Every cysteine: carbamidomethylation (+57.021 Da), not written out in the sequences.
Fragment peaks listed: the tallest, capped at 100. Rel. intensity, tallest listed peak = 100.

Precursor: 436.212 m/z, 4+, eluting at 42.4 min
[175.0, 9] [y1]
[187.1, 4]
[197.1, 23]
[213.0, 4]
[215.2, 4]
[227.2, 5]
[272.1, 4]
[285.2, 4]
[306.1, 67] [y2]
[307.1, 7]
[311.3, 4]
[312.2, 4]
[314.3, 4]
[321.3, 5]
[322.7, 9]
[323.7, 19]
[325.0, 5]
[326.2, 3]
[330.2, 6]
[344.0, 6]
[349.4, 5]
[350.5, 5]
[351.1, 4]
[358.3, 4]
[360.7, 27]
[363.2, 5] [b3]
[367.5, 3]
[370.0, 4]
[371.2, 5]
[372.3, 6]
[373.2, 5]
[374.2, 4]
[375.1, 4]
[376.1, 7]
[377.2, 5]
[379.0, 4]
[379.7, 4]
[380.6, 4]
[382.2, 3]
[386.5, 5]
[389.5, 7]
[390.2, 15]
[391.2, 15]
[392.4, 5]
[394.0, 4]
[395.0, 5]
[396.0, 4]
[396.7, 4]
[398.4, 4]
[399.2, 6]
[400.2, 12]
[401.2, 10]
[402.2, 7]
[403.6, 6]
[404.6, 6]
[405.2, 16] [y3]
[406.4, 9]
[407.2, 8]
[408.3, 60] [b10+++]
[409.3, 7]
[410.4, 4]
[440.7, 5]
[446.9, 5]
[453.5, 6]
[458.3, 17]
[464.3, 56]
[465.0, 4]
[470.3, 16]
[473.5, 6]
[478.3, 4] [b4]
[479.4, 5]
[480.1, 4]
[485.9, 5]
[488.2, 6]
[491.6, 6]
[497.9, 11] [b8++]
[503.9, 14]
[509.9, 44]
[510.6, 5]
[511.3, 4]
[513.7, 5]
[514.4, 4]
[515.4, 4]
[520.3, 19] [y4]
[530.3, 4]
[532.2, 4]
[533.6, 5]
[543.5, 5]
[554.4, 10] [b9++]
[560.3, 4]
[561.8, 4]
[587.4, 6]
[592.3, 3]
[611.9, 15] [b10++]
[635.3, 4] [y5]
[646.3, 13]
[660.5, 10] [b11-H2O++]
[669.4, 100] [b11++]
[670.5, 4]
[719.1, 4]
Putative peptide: FSKDKIDCIDDVMR (confidence 99%)
Modified residues: only the fixed ones
Molecular formula: C73H120N20O25S2
Matched intensity: 34%
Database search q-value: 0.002
From protein: C2 domain-containing protein (TCDM_11424, V5B4V3)
Measured neutral mass: 1740.819 Da
Residues the ladder does not order: F1-K3, K5-C8

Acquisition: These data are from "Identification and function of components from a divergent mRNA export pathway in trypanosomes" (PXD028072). The specimen is from Trypanosoma cruzi Dm28c. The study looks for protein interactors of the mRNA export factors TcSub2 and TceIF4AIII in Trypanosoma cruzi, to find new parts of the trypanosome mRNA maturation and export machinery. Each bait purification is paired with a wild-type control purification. Enzyme: trypsin. The instrument was LTQ Orbitrap XL ETD. Fragment masses are of low resolution, good to about 0.5 m/z.